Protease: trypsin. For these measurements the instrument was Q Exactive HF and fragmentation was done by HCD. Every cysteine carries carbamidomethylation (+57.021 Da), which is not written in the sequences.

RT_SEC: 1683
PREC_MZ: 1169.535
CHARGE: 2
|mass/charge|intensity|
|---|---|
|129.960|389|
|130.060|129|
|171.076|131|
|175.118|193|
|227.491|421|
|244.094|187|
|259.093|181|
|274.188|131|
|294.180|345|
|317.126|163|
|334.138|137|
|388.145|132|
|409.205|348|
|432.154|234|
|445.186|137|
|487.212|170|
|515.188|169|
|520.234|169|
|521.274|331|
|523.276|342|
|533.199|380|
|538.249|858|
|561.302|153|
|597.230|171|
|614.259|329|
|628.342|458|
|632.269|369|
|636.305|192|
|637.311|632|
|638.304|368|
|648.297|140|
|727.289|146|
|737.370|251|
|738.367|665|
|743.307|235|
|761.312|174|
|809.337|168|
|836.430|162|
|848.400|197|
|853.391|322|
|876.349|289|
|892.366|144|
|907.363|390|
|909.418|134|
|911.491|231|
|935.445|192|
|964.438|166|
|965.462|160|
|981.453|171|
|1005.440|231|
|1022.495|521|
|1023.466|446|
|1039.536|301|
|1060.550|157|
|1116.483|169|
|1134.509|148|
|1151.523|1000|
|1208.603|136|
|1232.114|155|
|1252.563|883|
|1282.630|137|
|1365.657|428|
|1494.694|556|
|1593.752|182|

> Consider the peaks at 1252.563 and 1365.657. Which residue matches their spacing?
The gap comes to 113.094. The residue that fits is leucine or isoleucine (L/I), residue mass 113.084.

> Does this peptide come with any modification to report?
Negative.

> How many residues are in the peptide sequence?
22 residues.

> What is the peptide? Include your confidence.
EEVGTNDVEITESSGTEGTEVR
Confidence in the match: confident
Not ruled out: none found

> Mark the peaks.
175.118 y1, 259.093 b2, 274.188 y2, 388.145 GTND internal, 561.302 y5, 727.289 b7-H2O, 848.400 y8, 935.445 y9, 1005.440 y10-NH3, 1022.495 y10, 1134.509 y11-NH3, 1151.523 y11, 1252.563 y12, 1365.657 y13, 1494.694 y14, 1593.752 y15

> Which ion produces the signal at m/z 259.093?
The m/z 259.093 peak is b2, meaning the first 2 residues (EE), charge 1+.

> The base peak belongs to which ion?
The peak at m/z 1151.523 is the ion y11, which here means the last 11 residues (ESSGTEGTEVR), charge 1+.

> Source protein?
non-specific serine/threonine protein kinase (SLK, G3X696), residues 637 to 658.